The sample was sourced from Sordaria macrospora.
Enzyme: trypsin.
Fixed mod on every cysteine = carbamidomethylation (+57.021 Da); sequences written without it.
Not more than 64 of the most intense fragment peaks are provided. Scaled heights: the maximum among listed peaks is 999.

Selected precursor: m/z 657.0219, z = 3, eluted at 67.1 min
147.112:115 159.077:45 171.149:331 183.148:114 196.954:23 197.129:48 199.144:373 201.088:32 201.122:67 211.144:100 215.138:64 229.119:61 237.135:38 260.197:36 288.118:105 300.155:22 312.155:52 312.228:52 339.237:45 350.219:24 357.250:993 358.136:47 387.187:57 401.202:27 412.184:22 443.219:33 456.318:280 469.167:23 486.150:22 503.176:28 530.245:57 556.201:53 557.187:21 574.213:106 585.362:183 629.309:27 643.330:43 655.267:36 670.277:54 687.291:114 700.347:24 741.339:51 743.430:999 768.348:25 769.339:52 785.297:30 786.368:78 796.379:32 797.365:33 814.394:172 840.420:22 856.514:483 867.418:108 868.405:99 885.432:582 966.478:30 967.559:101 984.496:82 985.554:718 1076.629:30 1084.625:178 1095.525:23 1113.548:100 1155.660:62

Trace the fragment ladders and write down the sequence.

With m/z 657.0219 and charge 3+, the precursor has a neutral mass of 1968.044 Da.

y series (read from the C-terminus; start 19.018, water plus a proton):
y1 147.112: +128.094 = K
y2 260.197: +113.085 = L/I
y3 357.250: +97.053 = P
y4 456.318: +99.068 = V
y5 585.362: +129.044 = E
y7 743.430: +158.068 = a gap that may be A + S, or G + T (this step gives no order)
y8 856.514: +113.084 = L/I
y9 985.554: +129.040 = E
y10 1084.625: +99.071 = V
y11 1155.660: +71.035 = A
What remains between the final y ion and the whole peptide (MH+)? 813.39 = an open gap

b ions read from the N-terminal end; the starting point is a proton (1.007):
b2 199.144: +198.137 = a mass that would fit V + V
b3 312.228: +113.084 = L/I
b(n) 643.330: +331.102 = an open gap
b(n) 700.347: +57.017 = G
b(n) 814.394: +114.047 = N
b(n) 885.432: +71.038 = A
b(n) 984.496: +99.064 = V
b(n) 1113.548: +129.052 = E

Result: [198.137 Da]L[331.102 Da]GNAVEL[158.068 Da]EVPLK, incomplete where a mass is shown. L stands for leucine or isoleucine, which have the same mass.

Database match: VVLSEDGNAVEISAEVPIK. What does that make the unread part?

Gap 198.137 -> VV (198.137)
Gap 331.102 -> SED (331.102)
Gap 158.068 -> SA (158.069)
The peptide's calculated mass is 1968.042 Da.

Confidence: high
Assignments:
- 147.11: y1
- 260.20: y2
- 357.25: y3
- 456.32: y4
- 585.36: y5
- 743.43: y7
- 856.51: y8
- 985.55: y9
- 1084.63: y10
- 1155.66: y11
- 199.14: b2
- 312.23: b3
- 643.33: b6
- 700.35: b7
- 814.39: b8
- 885.43: b9
- 984.50: b10
- 1113.55: b11
- 339.24: y3-H2O
- 796.38: b8-H2O
- 797.37: b8-NH3
- 867.42: b9-H2O
- 868.41: b9-NH3
- 1095.53: b11-H2O
- 171.15: a2
- 159.08: int SA
- 183.15: int PI-CO
- 197.13: int VP
- 201.09: int AE
- 201.12: int LS
- 211.14: int PI
- 229.12: int VE
- 288.12: int SAE
- 300.16: int AVE
- 358.14: int DGNA
- 387.19: int SAEV
- 401.20: int EISA